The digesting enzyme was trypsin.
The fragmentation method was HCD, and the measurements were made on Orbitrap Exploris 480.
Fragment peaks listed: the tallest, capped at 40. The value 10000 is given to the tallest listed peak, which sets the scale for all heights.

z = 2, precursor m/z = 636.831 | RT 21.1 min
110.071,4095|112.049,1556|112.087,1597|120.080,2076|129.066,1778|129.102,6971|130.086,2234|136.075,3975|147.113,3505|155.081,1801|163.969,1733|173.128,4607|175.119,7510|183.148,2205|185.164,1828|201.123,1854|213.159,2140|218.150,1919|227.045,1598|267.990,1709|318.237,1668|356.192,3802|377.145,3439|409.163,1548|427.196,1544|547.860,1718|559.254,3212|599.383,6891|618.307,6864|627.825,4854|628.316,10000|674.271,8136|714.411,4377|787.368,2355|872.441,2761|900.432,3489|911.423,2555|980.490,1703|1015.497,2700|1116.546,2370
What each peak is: 112.087 immonium R-17 | 175.119 y1 | 356.192 y3-17 | 427.196 b4-17 | 559.254 b5 | 599.383 y5 | 627.825 precursor-18^2+ | 628.316 precursor-17^2+ | 674.271 b6 | 714.411 y6 | 787.368 b7 | 872.441 a8 | 900.432 b8 | 1116.546 y10
Proposed sequence: RSAEDDLLPTR
Confidence in the match: 0.99
Bonds covered: 6 of 10; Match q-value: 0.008; Precursor neutral mass: 1271.647 Da; Order not fixed by the main ion series: S2-D5, P9-T10